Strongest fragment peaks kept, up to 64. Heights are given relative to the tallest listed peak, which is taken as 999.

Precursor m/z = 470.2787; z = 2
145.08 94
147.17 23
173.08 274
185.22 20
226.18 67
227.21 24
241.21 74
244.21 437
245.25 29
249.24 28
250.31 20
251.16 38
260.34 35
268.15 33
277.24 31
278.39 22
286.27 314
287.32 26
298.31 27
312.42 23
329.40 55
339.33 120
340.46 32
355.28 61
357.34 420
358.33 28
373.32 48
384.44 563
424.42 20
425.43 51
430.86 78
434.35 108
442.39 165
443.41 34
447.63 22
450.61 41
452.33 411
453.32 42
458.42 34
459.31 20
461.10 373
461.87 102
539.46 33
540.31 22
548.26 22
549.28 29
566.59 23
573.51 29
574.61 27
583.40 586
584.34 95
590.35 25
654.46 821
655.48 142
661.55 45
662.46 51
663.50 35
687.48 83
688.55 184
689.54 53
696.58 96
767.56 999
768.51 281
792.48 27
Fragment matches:
| m/z | ion |
|---|---|
| 147.17 | y1 |
| 244.21 | y2 |
| 373.32 | y3 |
| 583.40 | y5 |
| 654.46 | y6 |
| 767.56 | y7 |
| 384.44 | y7²⁺ |
| 173.08 | b2 |
| 286.27 | b3 |
| 357.34 | b4 |
| 696.58 | b7 |
| 355.28 | y3-H2O |
| 268.15 | b3-H2O |
| 339.33 | b4-H2O |
| 452.33 | b5-H2O |
| 145.08 | a2 |
| 442.39 | a5 |
| 539.46 | a6 |
| 461.10 | prec-H2O²⁺ |
| 358.33 | b4 isotope |
| 584.34 | y5 isotope |
| 655.48 | y6 isotope |
| 768.51 | y7 isotope |
Best candidate: TALALPEPK
Posterior probability: 0.99
Modifications: none
Formula: C43H74N10O13
Error: -0.9 ppm
Explained intensity: 78%
Cleavages seen: 6 of 8
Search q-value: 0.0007
Precursor neutral mass: 938.543 Da

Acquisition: Organisms in this study: Bathymodiolus thermophilus and Bathymodiolus azoricus. The sample: material: gill tissue. The digestion used trypsin. MS2 resolution: low (0.5 m/z tolerance).